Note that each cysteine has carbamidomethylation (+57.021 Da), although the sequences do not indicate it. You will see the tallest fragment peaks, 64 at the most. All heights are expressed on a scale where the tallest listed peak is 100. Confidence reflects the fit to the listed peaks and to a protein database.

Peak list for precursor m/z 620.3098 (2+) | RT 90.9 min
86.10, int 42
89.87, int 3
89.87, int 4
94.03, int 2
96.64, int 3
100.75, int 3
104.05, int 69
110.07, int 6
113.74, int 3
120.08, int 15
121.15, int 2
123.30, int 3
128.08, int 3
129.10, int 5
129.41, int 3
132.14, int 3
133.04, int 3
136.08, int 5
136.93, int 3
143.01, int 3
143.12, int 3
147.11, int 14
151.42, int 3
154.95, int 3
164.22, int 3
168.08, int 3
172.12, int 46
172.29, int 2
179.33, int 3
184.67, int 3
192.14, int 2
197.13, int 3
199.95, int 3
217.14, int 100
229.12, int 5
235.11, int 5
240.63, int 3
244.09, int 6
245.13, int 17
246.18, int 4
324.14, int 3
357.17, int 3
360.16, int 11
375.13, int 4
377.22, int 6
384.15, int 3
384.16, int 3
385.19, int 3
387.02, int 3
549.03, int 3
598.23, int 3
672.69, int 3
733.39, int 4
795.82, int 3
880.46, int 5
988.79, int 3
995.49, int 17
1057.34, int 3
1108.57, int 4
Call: MLDFLNEMVK (99%)
Theoretical neutral mass: 1238.6039 Da | Mass error: +0.9 ppm | Bond coverage: 7 of 9
Peak identities: L/I immonium (86.10), M immonium (104.05), F immonium (120.08), y1-H2O (129.10), y1 (147.11), a2 (217.14), LD internal (229.12), NE internal (244.09), b2 (245.13), y2 (246.18), LNE internal (357.17), b3 (360.16), NEM internal (375.13), y3 (377.22), y6 (733.39), y7 (880.46), y8 (995.49), y9 (1108.57)

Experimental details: The sample was digested using trypsin. Measurements were performed with Q Exactive as the instrument.